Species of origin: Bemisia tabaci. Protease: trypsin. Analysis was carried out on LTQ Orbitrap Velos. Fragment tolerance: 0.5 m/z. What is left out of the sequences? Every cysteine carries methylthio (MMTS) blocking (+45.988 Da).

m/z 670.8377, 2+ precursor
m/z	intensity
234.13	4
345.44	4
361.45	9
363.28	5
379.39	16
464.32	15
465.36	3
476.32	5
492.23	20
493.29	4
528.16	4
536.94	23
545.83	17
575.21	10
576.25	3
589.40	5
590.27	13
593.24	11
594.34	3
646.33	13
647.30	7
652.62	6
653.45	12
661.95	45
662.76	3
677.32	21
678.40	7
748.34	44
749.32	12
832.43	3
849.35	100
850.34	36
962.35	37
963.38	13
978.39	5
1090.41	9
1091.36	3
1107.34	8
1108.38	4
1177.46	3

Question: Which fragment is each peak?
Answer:
| m/z | ion |
|---|---|
| 234.13 | y2+ |
| 363.28 | y3+ |
| 464.32 | a4+ |
| 476.32 | y4+ |
| 492.23 | b4+ |
| 493.29 | b4+ 13C |
| 536.94 | y10-H2O++ |
| 545.83 | y10++ |
| 575.21 | b5-H2O+ |
| 589.40 | y11++ |
| 590.27 | y5+ |
| 593.24 | b5+ |
| 594.34 | b5+ 13C |
| 646.33 | b6-H2O+ |
| 661.95 | precursor-H2O++ |
| 677.32 | y6+ |
| 678.40 | y6+ 13C |
| 748.34 | y7+ |
| 749.32 | y7+ 13C |
| 832.43 | y8-NH3+ |
| 849.35 | y8+ |
| 850.34 | y8+ 13C |
| 962.35 | y9+ |
| 963.38 | y9+ 13C |
| 978.39 | b9+ |
| 1090.41 | y10+ or b10-NH3+ |
| 1177.46 | b11-NH3+ |

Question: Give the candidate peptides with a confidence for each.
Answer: YSQITASNLESK (confidence 99%)